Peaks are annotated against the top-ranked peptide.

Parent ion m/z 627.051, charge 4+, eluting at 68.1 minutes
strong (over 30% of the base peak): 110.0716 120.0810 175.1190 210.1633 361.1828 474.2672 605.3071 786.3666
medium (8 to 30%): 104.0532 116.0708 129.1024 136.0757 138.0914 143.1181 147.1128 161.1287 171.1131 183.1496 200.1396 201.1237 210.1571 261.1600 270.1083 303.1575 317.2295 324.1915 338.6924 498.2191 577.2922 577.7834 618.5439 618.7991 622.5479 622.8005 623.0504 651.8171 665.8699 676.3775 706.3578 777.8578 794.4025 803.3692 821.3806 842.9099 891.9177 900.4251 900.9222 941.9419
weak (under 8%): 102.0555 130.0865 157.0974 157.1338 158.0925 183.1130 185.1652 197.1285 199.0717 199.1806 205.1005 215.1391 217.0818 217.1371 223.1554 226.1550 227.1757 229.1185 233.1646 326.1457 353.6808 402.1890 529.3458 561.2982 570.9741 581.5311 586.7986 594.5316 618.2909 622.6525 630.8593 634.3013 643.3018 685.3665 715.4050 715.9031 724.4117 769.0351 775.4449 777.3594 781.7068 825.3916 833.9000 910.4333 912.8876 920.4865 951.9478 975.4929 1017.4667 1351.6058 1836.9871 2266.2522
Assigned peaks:
m/z 175.12: y1 +R
m/z 361.18: y3 +GE
m/z 474.27: y4 +I
m/z 605.31: y5 +M
m/z 303.16: y5²⁺
m/z 706.36: y6 +T
m/z 353.68: y6²⁺
m/z 821.38: y7 +D
m/z 920.49: b8
m/z 651.82: b11²⁺ +HNM
m/z 786.37: b14²⁺ +PDG
m/z 842.91: b15²⁺ +L
m/z 900.43: b16²⁺ +D
m/z 634.30: b17³⁺ +T
m/z 158.09: y1-NH3
m/z 803.37: y7-H2O
m/z 402.19: y7-H2O²⁺
m/z 577.29: b10-H2O²⁺
m/z 577.78: b10-NH3²⁺
m/z 643.30: b11-NH3²⁺
m/z 777.36: b14-H2O²⁺
m/z 777.86: b14-NH3²⁺
m/z 833.90: b15-H2O²⁺
m/z 891.92: b16-NH3²⁺
m/z 941.94: b17-H2O²⁺
m/z 622.55: prec-H2O⁴⁺
m/z 622.80: prec-NH3⁴⁺
m/z 143.12: internal GL-CO
m/z 171.11: internal GL
m/z 199.07: internal DT-H2O
m/z 201.12: internal LD-CO
m/z 217.08: internal DT
m/z 229.12: internal LD
m/z 270.11: internal PDG
m/z 498.22: internal PDGLD
m/z 102.06: imm E
m/z 104.05: imm M
m/z 110.07: imm H
m/z 623.05: prec-NH3⁴⁺ isotope
m/z 900.92: b16²⁺ isotope
Possible identities:
1. QAHLEELVHNMPDGLDTMIGER | 90%
Modifications: none | Chemical formula: C105H169N31O36S2 | Theoretical neutral mass: 2504.1788 Da | Intensity explained: 54% | Backbone bonds with an ion: 9 of 21 | Protein's organism: Bacillus subtilis

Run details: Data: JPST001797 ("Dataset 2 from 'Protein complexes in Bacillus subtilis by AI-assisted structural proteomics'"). Material from Bacillus subtilis subsp. subtilis str. 168 was analysed. Whole-cell crosslinking mass spectrometry maps protein-protein interactions in Bacillus subtilis. Cells were crosslinked in suspension with the cleavable crosslinker DSSO, lysed, and this dataset covers the cell debris (insoluble) proteome, digested, enriched and fractionated by strong cation exchange and peptide size exclusion chromatography. Interactions were used to validate AlphaFold-Multimer structural models. Sample details: strain: 168; material: cell debris (insoluble fraction); treatment: in-cell crosslinking with DSSO; fraction: SCX 10. Digestion enzyme: trypsin. The instrument was Q Exactive HF.